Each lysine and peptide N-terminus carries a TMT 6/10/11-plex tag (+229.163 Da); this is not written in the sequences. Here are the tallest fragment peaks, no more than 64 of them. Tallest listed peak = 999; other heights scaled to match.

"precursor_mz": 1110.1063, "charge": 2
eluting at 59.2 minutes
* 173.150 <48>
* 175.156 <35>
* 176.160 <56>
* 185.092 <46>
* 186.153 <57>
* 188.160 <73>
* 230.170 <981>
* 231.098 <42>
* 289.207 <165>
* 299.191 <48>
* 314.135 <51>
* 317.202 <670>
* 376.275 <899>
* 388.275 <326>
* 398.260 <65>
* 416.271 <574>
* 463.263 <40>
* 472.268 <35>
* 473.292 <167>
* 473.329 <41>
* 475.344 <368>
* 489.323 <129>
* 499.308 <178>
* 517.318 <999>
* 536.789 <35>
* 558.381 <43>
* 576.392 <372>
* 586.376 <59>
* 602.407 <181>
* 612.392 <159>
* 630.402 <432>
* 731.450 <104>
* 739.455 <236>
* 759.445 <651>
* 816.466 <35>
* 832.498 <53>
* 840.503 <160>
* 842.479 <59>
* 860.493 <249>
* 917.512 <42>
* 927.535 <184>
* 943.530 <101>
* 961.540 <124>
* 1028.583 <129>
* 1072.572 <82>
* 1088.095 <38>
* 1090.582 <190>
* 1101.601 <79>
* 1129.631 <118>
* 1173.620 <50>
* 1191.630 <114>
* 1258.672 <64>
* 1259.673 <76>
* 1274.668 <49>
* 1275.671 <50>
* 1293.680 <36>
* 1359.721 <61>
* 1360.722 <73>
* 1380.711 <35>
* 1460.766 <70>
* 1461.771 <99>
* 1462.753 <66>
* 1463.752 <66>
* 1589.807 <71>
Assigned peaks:
- 376.275: y1 +K
- 475.344: y2 +V
- 576.392: y3 +T
- 739.455: y4 +Y
- 840.503: y5 +T
- 927.535: y6 +S
- 1028.583: y7 +T
- 1129.631: y8 +T
- 1258.672: y9 +E
- 1359.721: y10 +T
- 1460.766: y11 +T
- 1589.807: y12 +E
- 317.202: b1 +S
- 416.271: b2 +V
- 517.318: b3 +T
- 630.402: b4 +I
- 759.445: b5 +E
- 860.493: b6 +T
- 961.540: b7 +T
- 1090.582: b8 +E
- 1191.630: b9 +T
- 558.381: y3-18
- 398.260: b2-18
- 499.308: b3-18
- 612.392: b4-18
- 842.479: b6-18
- 943.530: b7-18
- 1072.572: b8-18
- 1173.620: b9-18
- 1274.668: b10-18
- 1462.753: b12-18
- 289.207: a1
- 388.275: a2
- 489.323: a3
- 602.407: a4
- 731.450: a5
- 832.498: a6
- 1101.601: parent-17^2+
- 231.098: int ET
- 230.170: whole tag
- 1259.673: y9 isotope
- 1275.671: b10-18 isotope
- 1360.722: y10 isotope
- 1461.771: y11 isotope
- 1463.752: b12-18 isotope
Candidate: SVTIETTETTSTYTVK
ID confidence: 99%
Runners-up: nothing close
Elemental formula: C91[13C]8H165N19[15N]2O35; Mass error: -0.3 ppm; Explained intensity: 91%; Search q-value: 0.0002; Protein: Titin (sls, Q9I7U4); Precursor neutral mass: 2218.198 Da; Stretches of unproven order: none

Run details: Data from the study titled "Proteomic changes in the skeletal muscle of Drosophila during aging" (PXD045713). Origin (species): Drosophila melanogaster. Experimental condition: run type: fraction series; strain: w1118; material: thorax (skeletal muscle), male; mixed conditions: age 1 week and 8 weeks; fraction: 15. The protease here was trypsin. MS/MS on Orbitrap Fusion, fragmentation by HCD.